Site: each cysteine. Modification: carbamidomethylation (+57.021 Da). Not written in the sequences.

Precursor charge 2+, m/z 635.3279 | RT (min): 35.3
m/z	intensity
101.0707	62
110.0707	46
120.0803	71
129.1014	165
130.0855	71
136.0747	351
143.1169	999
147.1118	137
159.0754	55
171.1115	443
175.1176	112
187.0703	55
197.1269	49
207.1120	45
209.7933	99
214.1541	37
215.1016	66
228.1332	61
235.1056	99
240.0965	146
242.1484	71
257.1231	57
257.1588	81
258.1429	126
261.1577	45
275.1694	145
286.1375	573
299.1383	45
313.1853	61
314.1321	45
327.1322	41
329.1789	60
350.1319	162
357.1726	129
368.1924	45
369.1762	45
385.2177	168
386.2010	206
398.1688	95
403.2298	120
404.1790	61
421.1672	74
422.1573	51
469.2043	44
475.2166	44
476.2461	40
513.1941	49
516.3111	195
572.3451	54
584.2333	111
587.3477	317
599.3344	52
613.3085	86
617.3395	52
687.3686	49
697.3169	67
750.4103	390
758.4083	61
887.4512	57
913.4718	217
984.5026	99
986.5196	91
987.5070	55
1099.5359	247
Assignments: 101.0707 = immonium Q, 129.1014 = y1-H2O, 130.0855 = y1-NH3, 136.0747 = immonium Y, 143.1169 = a2, 147.1118 = y1, 159.0754 = int. DA-CO, 171.1115 = b2, 187.0703 = int. DA, 207.1120 = int. AY-CO, 214.1541 = int. LQ-CO, 215.1016 = int. VD, 235.1056 = int. AY, 242.1484 = int. LQ, 257.1231 = int. QQ, 257.1588 = y2-H2O, 258.1429 = a3, 275.1694 = y2, 286.1375 = b3, 299.1383 = int. YY-CO, 313.1853 = int. ALQ, 327.1322 = int. YY, 329.1789 = a4, 350.1319 = int. DAY, 357.1726 = b4, 385.2177 = y3-H2O, 386.2010 = y3-NH3, 398.1688 = int. AYY, 403.2298 = y3, 469.2043 = int. AYYA, 476.2461 = int. YALQ, 513.1941 = int. DAYY, 516.3111 = y4, 587.3477 = y5, 750.4103 = y6, 913.4718 = y7, 984.5026 = y8, 1099.5359 = y9
Possible identities:
#1 AVDAYYALQQK | 99%
Modified residues: none
Precursor error: +0.9 ppm
Explained intensity: 79%
Bond coverage: 9 of 10
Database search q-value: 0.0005
Residues the ladder does not order: A1-V2

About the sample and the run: The digestion used trypsin. Spectrometer: Q Exactive HF-X.